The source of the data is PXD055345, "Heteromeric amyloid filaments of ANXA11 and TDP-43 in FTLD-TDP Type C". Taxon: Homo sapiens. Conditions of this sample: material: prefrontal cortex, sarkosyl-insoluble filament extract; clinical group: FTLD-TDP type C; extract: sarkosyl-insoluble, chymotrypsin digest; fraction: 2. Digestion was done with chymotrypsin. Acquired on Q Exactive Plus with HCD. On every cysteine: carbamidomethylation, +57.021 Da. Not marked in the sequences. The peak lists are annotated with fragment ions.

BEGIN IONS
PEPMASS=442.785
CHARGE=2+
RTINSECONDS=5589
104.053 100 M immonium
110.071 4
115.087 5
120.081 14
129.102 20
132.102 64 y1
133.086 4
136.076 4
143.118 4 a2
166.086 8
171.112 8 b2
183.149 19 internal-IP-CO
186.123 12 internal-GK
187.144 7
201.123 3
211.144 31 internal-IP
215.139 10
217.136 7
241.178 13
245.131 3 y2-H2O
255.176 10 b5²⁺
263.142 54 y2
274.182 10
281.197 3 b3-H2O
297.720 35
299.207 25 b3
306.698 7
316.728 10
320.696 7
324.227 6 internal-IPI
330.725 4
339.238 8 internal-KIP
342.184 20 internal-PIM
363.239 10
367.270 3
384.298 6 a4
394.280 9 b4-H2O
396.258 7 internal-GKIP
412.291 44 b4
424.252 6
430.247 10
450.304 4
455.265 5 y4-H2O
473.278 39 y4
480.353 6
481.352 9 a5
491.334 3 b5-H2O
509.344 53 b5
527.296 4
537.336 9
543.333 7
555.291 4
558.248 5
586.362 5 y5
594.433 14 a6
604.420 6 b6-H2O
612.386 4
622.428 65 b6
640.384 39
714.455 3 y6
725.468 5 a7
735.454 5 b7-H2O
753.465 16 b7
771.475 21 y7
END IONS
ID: IGKIPIML
Certainty: near certain
Modified residues: none | Elemental formula: C42H77N9O9S | Calculated monoisotopic mass: 883.5565 Da | Explained intensity: 71% | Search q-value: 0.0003 | Protein match: DNA-directed RNA polymerase II subunit RPB2 (POLR2B, P30876) | Protein positions: 149-156 | Protein's organism: Homo sapiens | Measured neutral mass: 883.555 Da